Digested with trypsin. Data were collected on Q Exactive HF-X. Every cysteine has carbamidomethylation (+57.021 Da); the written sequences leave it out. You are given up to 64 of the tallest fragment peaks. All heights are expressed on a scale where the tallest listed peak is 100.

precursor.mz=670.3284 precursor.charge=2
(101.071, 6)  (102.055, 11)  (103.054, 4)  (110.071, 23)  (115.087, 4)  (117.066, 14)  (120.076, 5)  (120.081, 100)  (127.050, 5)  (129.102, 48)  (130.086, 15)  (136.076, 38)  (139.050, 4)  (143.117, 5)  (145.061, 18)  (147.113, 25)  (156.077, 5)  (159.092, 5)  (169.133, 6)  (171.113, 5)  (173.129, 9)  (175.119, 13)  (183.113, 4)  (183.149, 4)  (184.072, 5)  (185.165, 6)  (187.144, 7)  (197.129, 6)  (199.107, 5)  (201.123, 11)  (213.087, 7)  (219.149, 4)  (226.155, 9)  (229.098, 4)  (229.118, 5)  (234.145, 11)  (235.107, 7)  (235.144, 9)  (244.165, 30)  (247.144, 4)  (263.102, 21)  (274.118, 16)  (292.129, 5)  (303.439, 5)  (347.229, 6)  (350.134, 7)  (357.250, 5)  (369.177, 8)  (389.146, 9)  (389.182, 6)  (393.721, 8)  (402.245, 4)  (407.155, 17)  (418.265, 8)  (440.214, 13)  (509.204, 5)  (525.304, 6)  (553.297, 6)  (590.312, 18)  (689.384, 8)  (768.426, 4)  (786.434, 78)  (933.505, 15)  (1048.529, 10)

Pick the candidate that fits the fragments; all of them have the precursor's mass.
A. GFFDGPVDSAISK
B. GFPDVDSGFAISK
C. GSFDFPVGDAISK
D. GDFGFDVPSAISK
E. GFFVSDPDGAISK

C, sequence GSFDFPVGDAISK.

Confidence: firm, 99%
Peak identities:
117.066 a2
120.081 immonium F
127.050 b2-H2O
129.102 y1-H2O
130.086 y1-NH3
145.061 b2
147.113 y1
169.133 internal PV-CO
173.129 internal IS-CO
183.113 internal IS-H2O
197.129 internal PV
201.123 internal IS
234.145 y2
235.107 internal SF
263.102 internal FD
274.118 b3-H2O
292.129 b3
347.229 y3
350.134 internal SFD
369.177 internal PVGD
389.146 b4-H2O
393.721 y8²⁺
407.155 b4
418.265 y4
440.214 internal PVGDA
553.297 internal PVGDAI
590.312 y6
689.384 y7
768.426 y8-H2O
786.434 y8
933.505 y9
1048.529 y10